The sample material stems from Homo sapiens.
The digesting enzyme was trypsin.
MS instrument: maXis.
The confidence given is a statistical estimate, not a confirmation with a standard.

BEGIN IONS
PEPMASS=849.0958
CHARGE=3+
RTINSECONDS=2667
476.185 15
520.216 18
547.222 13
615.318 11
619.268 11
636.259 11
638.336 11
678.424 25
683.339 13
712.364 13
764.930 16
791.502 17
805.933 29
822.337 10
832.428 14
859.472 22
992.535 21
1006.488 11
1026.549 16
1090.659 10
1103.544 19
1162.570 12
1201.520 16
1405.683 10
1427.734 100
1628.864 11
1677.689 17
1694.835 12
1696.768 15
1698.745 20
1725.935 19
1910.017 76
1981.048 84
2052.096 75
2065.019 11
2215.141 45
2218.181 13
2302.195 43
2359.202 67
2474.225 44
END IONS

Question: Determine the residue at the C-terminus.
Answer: The residue is lysine (K).

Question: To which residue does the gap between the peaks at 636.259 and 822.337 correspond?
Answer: gap=186.078; residue=tryptophan (W); residue mass=186.079

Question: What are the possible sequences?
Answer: ADGSYAAWLSRDSSTWLTAFVLK 99%

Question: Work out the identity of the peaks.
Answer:
678.424 → y6
791.502 → y7
805.933 → y14^2+
1910.017 → y16
1981.048 → y17
2052.096 → y18
1026.549 → y18^2+
2215.141 → y19
2302.195 → y20
2359.202 → y21
2474.225 → y22
636.259 → b7
822.337 → b8
476.185 → b5-H2O
547.222 → b6-H2O

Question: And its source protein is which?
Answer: Complement C4-A (C4A, P0C0L4), residues 1062 to 1084.

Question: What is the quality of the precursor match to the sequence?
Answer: Against the calculated m/z of 849.0956, the error is +0.3 ppm.

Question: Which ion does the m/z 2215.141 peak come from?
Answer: Ion y19 is the peak at m/z 2215.141: the last 19 residues (YAAWLSRDSSTWLTAFVLK), charge 1+.